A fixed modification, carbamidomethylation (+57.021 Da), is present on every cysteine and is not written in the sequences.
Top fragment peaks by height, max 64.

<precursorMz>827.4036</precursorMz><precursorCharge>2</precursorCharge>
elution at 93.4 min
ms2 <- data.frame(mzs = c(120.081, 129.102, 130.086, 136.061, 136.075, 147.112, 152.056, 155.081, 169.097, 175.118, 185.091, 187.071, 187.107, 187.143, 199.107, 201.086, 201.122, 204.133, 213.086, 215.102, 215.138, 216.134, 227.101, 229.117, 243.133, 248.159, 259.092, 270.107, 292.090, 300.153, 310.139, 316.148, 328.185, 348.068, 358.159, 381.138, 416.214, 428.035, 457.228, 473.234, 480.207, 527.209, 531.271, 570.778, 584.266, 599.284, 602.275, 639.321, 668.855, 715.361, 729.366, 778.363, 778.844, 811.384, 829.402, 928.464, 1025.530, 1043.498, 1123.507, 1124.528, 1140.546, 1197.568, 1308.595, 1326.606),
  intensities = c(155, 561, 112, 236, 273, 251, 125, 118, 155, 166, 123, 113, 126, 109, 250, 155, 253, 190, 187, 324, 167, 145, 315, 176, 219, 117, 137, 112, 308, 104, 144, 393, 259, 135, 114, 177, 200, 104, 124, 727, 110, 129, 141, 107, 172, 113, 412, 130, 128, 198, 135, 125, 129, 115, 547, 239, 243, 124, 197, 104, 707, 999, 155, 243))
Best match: VDIEGPDVNIEGPDGK (very strong)
Share of listed intensity explained: 63%
Measured neutral mass: 1652.793 Da
What each peak is:
| m/z | ion |
|---|---|
| 1197.57 | y12 |
| 473.23 | y5 |
| 1140.55 | y11 |
| 129.10 | y1-H2O |
| 829.40 | y8 |
| 602.28 | y6 |
| 215.10 | b2 |
| 328.19 | b3 |
| 201.12 | DI-CO internal |
| 147.11 | y1 |
| 1326.61 | y13 |
| 928.46 | y9 |
| 243.13 | IE internal |
| 416.21 | y4 |
| 715.36 | y7 |
| 204.13 | y2 |
| 213.09 | PD internal |
| 229.12 | DI internal |
| 584.27 | y6-H2O |
| 215.14 | IE-CO internal |
| 1308.60 | y13-H2O |
| 187.11 | a2 |
| 457.23 | b4 |
| 1043.50 | y10 |
| 185.09 | PD-CO internal |
| 155.08 | GP internal |
| 811.38 | y8-H2O |
| 358.16 | DIE internal |
| 187.07 | EG internal |
| 599.28 | y12++ |
| 130.09 | y1-NH3 |
| 270.11 | GPD internal |
| 570.78 | y11++ |
| 300.15 | IEG internal |

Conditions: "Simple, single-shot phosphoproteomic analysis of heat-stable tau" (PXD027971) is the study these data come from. The study's record names Macaca mulatta and Rattus norvegicus. Sample details: material: dorsolateral prefrontal cortex; time: 7 years of age; age group: young; extract: heat-stable fraction, TiO2 phosphopeptide enrichment. For digestion, trypsin was used. Source instrument: Q Exactive.